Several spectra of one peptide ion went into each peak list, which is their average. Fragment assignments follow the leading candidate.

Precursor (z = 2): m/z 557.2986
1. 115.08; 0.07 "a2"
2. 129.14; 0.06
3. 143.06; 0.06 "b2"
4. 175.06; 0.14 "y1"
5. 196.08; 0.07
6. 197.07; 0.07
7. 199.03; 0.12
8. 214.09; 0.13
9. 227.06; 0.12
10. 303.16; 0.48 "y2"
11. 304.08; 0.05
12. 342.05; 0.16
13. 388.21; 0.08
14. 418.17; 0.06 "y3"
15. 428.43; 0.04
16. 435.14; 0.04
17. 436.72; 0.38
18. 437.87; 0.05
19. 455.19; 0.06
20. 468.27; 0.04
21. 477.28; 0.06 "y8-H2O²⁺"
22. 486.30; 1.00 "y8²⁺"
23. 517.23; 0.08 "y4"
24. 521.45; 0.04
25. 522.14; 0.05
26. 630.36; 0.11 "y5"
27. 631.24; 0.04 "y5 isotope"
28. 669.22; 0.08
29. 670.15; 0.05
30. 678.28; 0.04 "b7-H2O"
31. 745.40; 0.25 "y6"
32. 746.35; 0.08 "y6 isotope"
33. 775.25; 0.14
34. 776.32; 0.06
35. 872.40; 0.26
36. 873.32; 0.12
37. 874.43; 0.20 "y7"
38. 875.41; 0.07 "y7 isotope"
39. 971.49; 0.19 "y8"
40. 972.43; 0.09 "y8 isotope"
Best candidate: AAPEDLVDKR
Confidence: 99%
Also possible: none in contention
Formula: C47H80N14O17
Bond coverage: 8 of 9
Protein match: Ferredoxin--nitrite reductase, chloroplastic (NIR, P17847)
Protein positions: 343-352
Order not shown by the fragments: none

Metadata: Taxonomy: Zea mays. Method used for fragmentation: HCD. Expect fragment mass errors of up to 0.5 m/z.